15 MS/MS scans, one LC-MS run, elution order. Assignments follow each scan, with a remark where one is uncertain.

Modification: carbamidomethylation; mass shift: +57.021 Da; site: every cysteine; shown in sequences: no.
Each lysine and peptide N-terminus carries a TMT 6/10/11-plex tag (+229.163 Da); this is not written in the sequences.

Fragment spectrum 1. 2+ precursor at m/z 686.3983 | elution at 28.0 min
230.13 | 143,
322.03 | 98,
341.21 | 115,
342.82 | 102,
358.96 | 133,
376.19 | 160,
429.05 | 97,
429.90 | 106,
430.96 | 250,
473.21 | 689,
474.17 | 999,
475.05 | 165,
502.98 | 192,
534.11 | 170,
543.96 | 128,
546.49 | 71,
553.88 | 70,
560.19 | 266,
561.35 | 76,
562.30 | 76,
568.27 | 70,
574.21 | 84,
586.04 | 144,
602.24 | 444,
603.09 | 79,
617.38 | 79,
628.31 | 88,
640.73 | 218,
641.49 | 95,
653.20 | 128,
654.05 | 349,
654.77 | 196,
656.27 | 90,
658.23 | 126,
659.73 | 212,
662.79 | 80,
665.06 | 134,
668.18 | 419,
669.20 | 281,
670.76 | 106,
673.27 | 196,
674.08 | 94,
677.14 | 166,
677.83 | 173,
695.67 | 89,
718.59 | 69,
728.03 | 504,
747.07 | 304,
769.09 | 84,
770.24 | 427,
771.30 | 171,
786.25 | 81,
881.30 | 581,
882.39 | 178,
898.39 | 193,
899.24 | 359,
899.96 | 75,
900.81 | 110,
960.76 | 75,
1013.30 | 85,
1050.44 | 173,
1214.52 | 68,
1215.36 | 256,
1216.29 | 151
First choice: EDQPSLPK - confident
Peak identities: y1 at 376.19; y2 at 473.21; y3 at 586.04; y4 at 673.27; y5 at 770.24; y6 at 898.39; y7 at 1013.30; b1 at 358.96; b2 at 474.17; b3 at 602.24; b5 at 786.25; b6 at 899.24; y3-H2O at 568.27; y4-NH3 at 656.27; a3 at 574.21; b6-H2O or y6-NH3 at 881.30; parent-H2O++ at 677.14; b2 13C at 475.05; b3 13C at 603.09; y4 13C at 674.08; y5 13C at 771.30

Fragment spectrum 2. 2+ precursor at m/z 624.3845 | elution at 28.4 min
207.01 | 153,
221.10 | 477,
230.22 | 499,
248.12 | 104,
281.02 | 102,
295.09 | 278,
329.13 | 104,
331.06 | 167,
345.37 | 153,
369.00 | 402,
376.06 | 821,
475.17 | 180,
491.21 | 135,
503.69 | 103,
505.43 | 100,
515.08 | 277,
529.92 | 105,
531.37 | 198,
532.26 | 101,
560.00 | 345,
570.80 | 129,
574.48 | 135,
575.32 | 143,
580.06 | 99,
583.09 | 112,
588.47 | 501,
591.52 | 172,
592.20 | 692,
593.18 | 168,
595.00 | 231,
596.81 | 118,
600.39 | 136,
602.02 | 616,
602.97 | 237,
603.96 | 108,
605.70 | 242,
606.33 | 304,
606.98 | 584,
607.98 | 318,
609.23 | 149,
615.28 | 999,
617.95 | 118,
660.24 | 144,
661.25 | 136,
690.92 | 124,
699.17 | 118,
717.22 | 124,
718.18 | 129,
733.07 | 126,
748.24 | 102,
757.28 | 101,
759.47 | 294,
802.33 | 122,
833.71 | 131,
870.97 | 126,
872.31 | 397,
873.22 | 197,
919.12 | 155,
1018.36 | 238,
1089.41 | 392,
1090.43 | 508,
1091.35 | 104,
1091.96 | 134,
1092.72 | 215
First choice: TAEEVIK - possible
Peak identities: y3 at 588.47; b3 at 531.37; b4 at 660.24; b5 at 759.47; parent-H2O++ at 615.28

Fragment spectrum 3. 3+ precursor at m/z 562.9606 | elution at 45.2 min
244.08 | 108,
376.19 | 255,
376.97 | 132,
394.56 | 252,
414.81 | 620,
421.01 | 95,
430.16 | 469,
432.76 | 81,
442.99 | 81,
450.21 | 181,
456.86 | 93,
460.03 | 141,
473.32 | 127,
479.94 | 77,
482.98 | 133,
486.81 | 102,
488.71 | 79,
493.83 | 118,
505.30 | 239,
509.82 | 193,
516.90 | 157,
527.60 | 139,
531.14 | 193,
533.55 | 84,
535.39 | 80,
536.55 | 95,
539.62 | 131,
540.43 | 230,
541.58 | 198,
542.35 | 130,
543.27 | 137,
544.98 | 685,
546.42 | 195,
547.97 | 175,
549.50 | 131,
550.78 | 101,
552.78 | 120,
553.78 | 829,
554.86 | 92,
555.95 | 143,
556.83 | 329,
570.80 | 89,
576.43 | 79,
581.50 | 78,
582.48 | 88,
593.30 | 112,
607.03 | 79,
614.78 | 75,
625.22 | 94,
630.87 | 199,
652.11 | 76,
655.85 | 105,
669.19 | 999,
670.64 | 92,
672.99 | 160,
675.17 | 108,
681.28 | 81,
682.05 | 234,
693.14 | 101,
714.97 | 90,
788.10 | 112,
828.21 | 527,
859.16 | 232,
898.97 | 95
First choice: GFEPQAPEDLAQR - probable
Peak identities: y7 at 828.21; y7++ at 414.81; y8++ at 450.21; b6++ at 430.16; b8++ at 543.27; b11++ at 693.14; a3 at 535.39; parent-H2O+++ at 556.83

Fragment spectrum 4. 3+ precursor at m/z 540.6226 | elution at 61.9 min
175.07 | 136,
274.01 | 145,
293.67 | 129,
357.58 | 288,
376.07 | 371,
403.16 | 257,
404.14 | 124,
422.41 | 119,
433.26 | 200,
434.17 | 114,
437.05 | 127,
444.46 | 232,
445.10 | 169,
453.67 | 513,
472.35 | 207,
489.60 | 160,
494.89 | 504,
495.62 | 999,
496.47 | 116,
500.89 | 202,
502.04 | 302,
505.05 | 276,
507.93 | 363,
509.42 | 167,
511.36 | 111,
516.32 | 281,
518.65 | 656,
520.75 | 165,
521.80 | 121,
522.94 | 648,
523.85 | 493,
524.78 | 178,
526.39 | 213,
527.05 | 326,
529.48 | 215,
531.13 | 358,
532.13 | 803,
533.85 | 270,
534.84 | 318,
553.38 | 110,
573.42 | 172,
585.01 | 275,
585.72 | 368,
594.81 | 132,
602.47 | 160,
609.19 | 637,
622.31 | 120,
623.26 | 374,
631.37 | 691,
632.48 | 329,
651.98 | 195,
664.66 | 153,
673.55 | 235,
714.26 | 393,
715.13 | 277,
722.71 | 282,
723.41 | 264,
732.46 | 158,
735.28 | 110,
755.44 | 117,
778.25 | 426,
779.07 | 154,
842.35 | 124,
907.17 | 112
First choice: ELLEQM[+15.9949]DLEVR - confident
Peak identities: y1 at 175.07; y2 at 274.01; y3 at 403.16; y4 at 516.32; y6 at 778.25; y7++ at 453.67; y8++ at 518.65; b2 at 472.35; b5 at 842.35; b6++ at 495.62; b8++ at 609.19; b10++ at 723.41; y5 or y10++ at 631.37; b4 or b10-H2O++ at 714.26; parent-H2O+++ at 534.84; y6 13C at 779.07

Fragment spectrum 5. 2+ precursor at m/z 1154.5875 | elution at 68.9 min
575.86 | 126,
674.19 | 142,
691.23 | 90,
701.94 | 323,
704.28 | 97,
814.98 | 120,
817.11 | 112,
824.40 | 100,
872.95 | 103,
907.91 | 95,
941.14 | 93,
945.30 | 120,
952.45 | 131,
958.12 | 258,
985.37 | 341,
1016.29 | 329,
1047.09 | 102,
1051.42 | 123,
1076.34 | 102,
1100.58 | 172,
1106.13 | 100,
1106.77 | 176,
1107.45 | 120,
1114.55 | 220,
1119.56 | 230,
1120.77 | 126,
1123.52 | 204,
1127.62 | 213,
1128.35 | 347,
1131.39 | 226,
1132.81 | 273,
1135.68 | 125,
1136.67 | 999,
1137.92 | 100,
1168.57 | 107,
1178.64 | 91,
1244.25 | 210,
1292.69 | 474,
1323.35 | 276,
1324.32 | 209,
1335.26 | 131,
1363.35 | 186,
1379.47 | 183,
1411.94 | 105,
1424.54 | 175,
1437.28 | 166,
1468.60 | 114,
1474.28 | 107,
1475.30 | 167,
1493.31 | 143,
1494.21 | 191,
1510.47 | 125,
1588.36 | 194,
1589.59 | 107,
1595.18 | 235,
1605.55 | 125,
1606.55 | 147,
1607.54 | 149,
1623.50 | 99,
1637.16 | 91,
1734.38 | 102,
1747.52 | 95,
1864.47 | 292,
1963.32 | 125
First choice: VDEEIGLCSSTSVQAASGIR - probable
Peak identities: y11 at 1076.34; y13 at 1323.35; y15 at 1493.31; y18 at 1864.47; b5 at 814.98; b7 at 985.37; b14 at 1734.38; a4 at 674.19; b4 or y7 at 701.94; y16 or b13 at 1606.55; y13 13C at 1324.32

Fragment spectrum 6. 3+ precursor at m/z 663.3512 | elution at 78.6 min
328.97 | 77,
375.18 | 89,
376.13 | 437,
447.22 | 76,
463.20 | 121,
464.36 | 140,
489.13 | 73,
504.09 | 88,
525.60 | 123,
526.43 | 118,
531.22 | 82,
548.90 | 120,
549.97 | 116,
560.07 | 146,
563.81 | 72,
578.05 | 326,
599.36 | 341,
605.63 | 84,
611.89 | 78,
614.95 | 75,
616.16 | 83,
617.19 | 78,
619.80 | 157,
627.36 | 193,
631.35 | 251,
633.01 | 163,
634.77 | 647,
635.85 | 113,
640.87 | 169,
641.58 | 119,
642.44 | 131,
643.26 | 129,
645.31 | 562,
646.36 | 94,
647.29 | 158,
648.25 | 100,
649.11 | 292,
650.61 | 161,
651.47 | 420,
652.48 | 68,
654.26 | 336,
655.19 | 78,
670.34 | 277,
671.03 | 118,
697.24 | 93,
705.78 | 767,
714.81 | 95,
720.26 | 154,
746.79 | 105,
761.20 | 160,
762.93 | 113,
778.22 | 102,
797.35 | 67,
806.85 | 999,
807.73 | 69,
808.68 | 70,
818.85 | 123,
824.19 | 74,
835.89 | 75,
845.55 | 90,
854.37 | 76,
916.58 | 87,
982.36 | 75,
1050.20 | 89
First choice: GEDPPPDIFAAADSK - probable
Peak identities: y1 at 376.13; y2 at 463.20; y3 at 578.05; y4 at 649.11; y5 at 720.26; b3 at 531.22; b8 at 1050.20; b8++ at 525.60; b9++ at 599.36; b10++ at 634.77; b11++ at 670.34; b12++ at 705.78; b14++ at 806.85; y3-H2O at 560.07

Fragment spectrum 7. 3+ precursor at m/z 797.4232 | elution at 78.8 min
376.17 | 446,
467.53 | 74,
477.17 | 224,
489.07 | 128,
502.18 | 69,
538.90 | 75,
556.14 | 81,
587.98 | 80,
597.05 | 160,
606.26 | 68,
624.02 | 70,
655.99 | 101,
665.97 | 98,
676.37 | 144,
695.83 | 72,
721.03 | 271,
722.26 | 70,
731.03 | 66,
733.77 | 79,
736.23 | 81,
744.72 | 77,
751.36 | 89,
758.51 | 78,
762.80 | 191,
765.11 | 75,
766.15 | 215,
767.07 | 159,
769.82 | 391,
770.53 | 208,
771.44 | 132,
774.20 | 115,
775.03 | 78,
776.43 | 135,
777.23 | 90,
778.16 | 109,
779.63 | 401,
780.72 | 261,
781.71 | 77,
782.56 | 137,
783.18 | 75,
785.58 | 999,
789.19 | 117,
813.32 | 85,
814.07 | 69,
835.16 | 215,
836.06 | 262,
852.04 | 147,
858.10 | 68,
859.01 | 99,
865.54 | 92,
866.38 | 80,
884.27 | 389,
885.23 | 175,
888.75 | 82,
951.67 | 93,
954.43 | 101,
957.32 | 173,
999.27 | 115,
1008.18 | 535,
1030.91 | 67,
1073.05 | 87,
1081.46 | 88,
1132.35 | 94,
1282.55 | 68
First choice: SNAPITAPTEVEVMDETK - confident
Peak identities: y1 at 376.17; y2 at 477.17; y4 at 721.03; y5 at 852.04; y12++ at 789.19; b3 at 502.18; b6 at 813.32; b7 at 884.27; b11++ at 655.99; b13++ at 769.82; b16++ at 957.32; b17++ at 1008.18; y11-H2O++ at 744.72; b14++ or y5-NH3 at 835.16; b7 13C at 885.23

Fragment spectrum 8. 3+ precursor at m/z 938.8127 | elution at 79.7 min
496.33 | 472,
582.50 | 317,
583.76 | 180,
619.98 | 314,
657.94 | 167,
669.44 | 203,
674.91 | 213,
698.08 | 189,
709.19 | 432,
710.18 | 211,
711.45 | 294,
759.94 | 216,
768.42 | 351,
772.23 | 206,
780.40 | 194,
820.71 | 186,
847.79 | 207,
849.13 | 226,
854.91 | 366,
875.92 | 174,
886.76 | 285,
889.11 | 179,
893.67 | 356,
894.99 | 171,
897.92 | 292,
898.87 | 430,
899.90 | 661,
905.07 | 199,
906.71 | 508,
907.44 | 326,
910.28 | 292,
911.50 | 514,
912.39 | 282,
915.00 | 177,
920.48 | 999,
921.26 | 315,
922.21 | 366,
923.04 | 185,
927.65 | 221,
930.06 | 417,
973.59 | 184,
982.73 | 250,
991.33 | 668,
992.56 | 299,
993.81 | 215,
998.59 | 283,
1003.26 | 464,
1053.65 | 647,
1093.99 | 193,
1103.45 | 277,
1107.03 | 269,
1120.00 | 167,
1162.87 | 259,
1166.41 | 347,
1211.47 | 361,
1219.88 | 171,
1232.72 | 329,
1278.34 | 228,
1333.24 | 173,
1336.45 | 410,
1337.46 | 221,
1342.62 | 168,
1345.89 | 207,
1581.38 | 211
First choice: GATGATTTIYAVEADGDPNAGFEK - probable
Peak identities: y4 at 709.19; y7 at 991.33; y7++ at 496.33; y10 at 1278.34; y15++ at 906.71; b9 at 1003.26; b10 at 1166.41; b10++ at 583.76; b12 at 1336.45; b16++ at 854.91; b20++ at 1053.65; b14-H2O++ at 759.94; y5 or y13-H2O++ at 780.40; b23++ or y22-H2O++ at 1219.88; y4 13C at 710.18; b12 13C at 1337.46

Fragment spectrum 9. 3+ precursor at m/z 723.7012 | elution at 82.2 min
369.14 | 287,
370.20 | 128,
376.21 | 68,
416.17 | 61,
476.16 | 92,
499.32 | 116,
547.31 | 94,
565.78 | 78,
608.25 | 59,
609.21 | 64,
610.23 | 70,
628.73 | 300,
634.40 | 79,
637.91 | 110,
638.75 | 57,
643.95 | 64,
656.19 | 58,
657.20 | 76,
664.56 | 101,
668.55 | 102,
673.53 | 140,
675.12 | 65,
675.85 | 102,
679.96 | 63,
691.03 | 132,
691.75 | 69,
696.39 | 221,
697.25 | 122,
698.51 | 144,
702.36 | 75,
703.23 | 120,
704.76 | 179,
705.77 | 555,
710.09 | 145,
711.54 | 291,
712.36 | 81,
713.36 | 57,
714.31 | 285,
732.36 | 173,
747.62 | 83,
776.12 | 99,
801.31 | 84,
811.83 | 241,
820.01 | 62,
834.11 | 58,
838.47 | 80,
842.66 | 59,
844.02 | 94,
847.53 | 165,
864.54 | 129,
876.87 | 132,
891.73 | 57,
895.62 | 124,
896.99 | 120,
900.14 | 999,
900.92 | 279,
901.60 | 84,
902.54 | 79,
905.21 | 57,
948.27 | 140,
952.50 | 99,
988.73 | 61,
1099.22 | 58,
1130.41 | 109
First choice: TLEDLTLDSGYGGAADSVR - probable
Peak identities: y4 at 476.16; y5 at 547.31; y8 at 732.36; y9 at 895.62; y10 at 952.50; y13++ at 634.40; b5 at 801.31; b10++ at 637.91; b14++ at 811.83; b15++ at 847.53; b16++ at 905.21; y8-H2O at 714.31; b10-H2O++ at 628.73; b15-H2O++ at 838.47; a2 at 416.17

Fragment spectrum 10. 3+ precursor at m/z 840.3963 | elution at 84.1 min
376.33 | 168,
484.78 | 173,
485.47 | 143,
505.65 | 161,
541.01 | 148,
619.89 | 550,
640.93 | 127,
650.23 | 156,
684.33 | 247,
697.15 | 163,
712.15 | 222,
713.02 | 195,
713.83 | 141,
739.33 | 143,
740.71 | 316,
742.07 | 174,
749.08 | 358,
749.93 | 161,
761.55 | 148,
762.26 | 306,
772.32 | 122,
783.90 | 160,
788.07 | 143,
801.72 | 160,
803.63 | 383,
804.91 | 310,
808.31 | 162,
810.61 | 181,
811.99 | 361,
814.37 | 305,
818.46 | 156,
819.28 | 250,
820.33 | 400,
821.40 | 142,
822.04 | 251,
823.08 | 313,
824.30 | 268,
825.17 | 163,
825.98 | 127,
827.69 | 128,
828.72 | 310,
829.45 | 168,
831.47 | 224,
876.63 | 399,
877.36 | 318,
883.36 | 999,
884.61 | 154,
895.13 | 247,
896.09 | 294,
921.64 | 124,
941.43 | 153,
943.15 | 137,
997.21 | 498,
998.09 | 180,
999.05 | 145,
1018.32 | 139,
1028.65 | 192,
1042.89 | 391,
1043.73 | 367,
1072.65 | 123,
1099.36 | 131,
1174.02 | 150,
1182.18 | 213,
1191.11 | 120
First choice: APSPDWPQEGEVTFENAEMR - probable
Peak identities: y5 at 619.89; y6 at 749.08; y7 at 896.09; y8 at 997.21; b5 at 697.15; b6 at 883.36; b11++ at 712.15; b12++ at 762.26; b13++ at 811.99; b17++ at 1042.89; b14-H2O++ at 876.63; b15-H2O++ at 941.43; y6 13C at 749.93; y8 13C at 998.09

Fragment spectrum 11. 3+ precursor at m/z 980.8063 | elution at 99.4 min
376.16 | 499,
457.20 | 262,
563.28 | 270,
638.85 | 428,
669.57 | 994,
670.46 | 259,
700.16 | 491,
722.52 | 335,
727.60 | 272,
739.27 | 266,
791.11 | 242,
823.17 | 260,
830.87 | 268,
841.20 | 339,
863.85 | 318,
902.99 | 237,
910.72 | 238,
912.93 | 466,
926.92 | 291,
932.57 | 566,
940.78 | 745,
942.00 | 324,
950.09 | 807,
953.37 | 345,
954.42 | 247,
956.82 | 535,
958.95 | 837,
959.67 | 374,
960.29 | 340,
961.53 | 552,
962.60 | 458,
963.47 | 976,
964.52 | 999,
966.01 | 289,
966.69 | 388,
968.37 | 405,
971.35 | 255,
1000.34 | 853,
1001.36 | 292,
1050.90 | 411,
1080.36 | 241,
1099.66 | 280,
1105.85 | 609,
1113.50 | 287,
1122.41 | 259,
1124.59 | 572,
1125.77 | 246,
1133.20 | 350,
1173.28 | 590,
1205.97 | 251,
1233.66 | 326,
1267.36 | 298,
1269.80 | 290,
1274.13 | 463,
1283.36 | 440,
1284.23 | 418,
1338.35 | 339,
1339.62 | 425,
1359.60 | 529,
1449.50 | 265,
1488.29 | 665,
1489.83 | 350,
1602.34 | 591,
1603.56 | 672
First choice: IEDIDNEDWENPQLCSDYVK - confident
Peak identities: y1 at 376.16; y6 at 1000.34; y7 at 1113.50; y9 at 1338.35; y11++ at 791.11; b4 at 700.16; b8 at 1173.28; b9 at 1359.60; b11 at 1602.34; b14++ at 971.35; b15++ at 1050.90; b18++ at 1233.66; b19++ at 1283.36; y2-H2O at 457.20; y5-NH3 at 823.17; b19-H2O++ at 1274.13; y6 13C at 1001.36

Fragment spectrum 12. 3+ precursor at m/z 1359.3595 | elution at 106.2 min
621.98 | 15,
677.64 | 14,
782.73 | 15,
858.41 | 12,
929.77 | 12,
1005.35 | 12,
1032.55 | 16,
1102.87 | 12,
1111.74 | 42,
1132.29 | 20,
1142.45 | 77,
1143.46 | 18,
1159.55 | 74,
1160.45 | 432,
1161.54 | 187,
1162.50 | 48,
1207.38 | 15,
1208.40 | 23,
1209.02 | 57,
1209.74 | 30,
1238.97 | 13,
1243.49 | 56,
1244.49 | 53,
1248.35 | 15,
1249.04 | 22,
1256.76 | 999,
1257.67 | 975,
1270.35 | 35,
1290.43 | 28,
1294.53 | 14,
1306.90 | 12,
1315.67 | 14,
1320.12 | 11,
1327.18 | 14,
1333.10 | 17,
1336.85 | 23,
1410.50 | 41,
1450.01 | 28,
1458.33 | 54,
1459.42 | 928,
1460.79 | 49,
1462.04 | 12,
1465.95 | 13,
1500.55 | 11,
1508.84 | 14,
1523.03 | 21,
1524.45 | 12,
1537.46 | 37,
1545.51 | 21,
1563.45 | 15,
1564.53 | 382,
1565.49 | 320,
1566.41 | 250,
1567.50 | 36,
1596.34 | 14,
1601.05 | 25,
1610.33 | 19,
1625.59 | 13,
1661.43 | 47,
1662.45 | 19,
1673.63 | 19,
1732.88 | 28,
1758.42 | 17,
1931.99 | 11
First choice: ALDEVTSSQPPPLPPPPPPAQETQEPSPILDSEETR - probable
Peak identities: y11 at 1243.49; y21++ at 1159.55; y22++ at 1208.40; y23++ at 1256.76; y26++ at 1410.50; y28++ at 1523.03; b9 at 1160.45; b13 at 1564.53; b9-H2O at 1142.45; b9-H2O 13C at 1143.46; b9 13C at 1161.54; y11 13C at 1244.49; b13 13C at 1565.49

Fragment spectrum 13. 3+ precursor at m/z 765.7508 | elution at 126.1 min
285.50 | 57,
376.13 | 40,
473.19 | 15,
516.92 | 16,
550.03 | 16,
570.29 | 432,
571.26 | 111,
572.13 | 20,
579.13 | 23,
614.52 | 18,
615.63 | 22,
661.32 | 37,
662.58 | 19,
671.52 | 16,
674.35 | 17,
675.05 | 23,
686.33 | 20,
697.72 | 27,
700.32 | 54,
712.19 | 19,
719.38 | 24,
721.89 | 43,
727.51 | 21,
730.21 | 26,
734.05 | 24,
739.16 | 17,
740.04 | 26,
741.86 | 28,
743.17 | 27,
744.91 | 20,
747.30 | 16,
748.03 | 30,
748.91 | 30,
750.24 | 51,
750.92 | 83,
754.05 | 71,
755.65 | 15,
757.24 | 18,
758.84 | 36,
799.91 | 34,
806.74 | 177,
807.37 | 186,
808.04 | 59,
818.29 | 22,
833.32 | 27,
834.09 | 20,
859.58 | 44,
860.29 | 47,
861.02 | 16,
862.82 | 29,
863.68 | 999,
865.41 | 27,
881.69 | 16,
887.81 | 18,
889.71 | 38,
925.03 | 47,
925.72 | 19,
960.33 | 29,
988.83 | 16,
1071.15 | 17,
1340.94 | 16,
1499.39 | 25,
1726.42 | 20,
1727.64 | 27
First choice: LDEIPDDEDLDLIPPK - probable
Peak identities: y1 at 376.13; y3 at 570.29; b4 at 700.32; b12++ at 807.37; b13++ at 863.68; b15++ at 960.33; y3 13C at 571.26

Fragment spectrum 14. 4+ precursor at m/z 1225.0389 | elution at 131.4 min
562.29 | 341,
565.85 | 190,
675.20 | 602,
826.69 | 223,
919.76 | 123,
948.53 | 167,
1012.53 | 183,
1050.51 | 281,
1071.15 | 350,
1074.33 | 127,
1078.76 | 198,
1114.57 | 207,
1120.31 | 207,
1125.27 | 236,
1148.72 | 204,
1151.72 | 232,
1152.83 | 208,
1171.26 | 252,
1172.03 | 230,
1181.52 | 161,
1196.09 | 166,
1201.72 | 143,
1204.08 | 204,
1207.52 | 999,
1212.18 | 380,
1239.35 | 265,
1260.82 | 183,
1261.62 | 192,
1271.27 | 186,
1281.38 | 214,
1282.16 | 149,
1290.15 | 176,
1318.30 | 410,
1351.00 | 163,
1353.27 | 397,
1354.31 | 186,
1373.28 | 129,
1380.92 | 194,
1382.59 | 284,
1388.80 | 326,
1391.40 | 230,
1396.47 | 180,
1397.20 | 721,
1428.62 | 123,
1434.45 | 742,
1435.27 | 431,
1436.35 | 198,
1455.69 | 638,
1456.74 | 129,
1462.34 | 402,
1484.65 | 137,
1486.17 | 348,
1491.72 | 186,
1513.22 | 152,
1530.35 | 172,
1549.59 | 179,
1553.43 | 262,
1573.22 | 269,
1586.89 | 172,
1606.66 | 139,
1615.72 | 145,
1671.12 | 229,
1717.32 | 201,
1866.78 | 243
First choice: unknown

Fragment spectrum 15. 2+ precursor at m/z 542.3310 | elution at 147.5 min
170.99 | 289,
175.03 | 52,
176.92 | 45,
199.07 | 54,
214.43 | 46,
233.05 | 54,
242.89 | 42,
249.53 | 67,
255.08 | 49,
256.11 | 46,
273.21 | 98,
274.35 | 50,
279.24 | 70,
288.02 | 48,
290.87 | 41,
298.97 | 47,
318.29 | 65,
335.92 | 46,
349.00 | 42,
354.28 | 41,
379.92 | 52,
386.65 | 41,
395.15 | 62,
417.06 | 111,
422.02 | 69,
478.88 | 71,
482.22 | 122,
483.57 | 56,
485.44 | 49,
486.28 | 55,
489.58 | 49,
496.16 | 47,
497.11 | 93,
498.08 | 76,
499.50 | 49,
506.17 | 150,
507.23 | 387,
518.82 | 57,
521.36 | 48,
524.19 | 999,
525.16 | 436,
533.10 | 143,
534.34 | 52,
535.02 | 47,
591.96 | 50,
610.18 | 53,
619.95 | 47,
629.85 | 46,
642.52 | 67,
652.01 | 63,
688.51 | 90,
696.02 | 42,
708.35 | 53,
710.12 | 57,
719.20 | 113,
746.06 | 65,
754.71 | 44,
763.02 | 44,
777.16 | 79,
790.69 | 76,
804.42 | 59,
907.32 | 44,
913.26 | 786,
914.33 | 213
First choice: no peptide assigned

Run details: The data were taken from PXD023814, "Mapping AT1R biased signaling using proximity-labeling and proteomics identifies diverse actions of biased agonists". Species sampled: Homo sapiens. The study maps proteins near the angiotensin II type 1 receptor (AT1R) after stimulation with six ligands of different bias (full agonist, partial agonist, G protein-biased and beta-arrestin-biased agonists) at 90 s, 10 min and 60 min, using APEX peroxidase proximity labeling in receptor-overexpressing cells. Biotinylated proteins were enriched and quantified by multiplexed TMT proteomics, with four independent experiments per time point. Sample conditions: material: cells (streptavidin-enriched proximity-labeled proteins); genotype: doxycycline-inducible AT1R-APEX overexpression; extract: biotin-streptavidin enrichment; method: TMT multiplexed labeling, Orbitrap. Enzymatic digestion was performed using trypsin. The method of fragmentation was CID. Low-resolution MS/MS; allow 0.5 m/z on fragment masses.